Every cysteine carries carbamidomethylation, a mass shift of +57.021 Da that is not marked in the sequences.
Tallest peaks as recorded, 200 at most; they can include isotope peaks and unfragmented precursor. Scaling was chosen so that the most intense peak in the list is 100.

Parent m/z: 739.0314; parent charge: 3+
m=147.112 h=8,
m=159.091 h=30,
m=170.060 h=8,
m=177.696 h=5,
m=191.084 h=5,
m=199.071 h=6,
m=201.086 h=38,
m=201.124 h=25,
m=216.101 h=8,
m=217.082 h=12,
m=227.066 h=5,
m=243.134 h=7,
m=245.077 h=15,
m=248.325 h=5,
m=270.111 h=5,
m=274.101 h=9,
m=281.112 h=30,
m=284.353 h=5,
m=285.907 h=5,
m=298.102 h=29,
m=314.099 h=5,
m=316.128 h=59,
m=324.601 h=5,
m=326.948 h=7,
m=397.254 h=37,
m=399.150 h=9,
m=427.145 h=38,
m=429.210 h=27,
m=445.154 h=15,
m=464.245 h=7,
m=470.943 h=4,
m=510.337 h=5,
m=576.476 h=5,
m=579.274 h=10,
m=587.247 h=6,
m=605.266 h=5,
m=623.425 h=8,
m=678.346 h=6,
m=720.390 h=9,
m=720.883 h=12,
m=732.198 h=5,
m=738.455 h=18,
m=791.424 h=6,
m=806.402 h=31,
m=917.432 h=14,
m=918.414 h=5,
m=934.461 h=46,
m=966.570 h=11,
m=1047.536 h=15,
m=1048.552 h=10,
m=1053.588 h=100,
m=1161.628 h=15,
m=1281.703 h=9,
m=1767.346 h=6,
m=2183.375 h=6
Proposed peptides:
* EDAEISMGTDISDIDLIHIK (prob. 99%)
PTMs: none | Calculated mass: 2214.0726 Da | Cleavages seen: 10 of 19 | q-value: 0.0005 | From protein: Nop domain-containing protein (nol-58, O45012) | Protein positions: 234-253 | Organism: Caenorhabditis elegans | Neutral mass: 2214.072 Da | Order taken from the database: E1-D2, A3-E4, I5-M7, G8-T9, D10-I11, D13-D15, H18-I19
Annotated peaks:
y(1)	147.112
a(2)	217.082
b(2)-H2O	227.066
b(2)	245.077
GTD internal	274.101
b(3)-H2O	298.102
y(3)	397.254
b(4)-H2O	427.145
b(4)	445.154
y(4)	510.337
y(5)	623.425
y(13)++	720.390
y(8)	966.570
y(9)	1053.588
y(11)	1281.703

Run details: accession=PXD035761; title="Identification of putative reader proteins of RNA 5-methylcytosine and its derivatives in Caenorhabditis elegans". The sample was sourced from Caenorhabditis elegans. Conditions of this sample: material: whole worm lysate, RNA bait pulldown; time: gravid adult; medium: NGM plates with E. coli HB101. Proteins were digested with trypsin. The data come from Q Exactive. Fragments with a clear isotope pattern were recalculated as singly charged ions.